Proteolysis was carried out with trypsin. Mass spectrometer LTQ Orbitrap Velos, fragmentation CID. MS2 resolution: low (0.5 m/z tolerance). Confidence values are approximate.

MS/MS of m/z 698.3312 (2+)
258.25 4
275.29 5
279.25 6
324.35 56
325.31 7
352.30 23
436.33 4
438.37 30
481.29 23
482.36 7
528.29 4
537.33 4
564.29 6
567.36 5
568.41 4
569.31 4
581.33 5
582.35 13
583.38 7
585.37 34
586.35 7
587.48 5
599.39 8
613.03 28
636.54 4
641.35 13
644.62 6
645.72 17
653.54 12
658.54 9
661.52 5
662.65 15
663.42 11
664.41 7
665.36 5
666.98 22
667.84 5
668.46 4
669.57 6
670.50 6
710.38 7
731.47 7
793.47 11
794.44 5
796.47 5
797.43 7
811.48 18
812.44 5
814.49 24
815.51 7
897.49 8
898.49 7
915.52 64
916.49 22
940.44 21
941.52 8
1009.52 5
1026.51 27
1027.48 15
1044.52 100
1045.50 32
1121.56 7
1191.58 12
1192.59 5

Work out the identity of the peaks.
mz,ion
258.25,y2-17
275.29,y2
324.35,a2
352.30,b2
438.37,y3
481.29,b3
482.36,b3+i
564.29,b4-18
567.36,y4-18
582.35,b4
585.37,y4
586.35,y4+i
668.46,y5-18
710.38,b5
793.47,b6-18
796.47,y6-18
797.43,y6-17
811.48,b6
812.44,b6+i
814.49,y6
815.51,y6+i
897.49,y7-18
915.52,y7
916.49,y7+i
940.44,b7-18
1026.51,y8-18
1027.48,y8-18+i
1044.52,y8
1045.50,y8+i
1121.56,b8
1191.58,y9
1192.59,y9+i

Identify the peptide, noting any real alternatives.
(cam)-FFETQTFYQK
Probability correct: 0.90

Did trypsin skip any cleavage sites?
None.

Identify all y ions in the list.
y2, y3, y4, y6, y7, y8 and y9.

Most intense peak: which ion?
The annotation at m/z 1044.52 is y8, which stands for the last 8 residues (ETQTFYQK), charge 1+.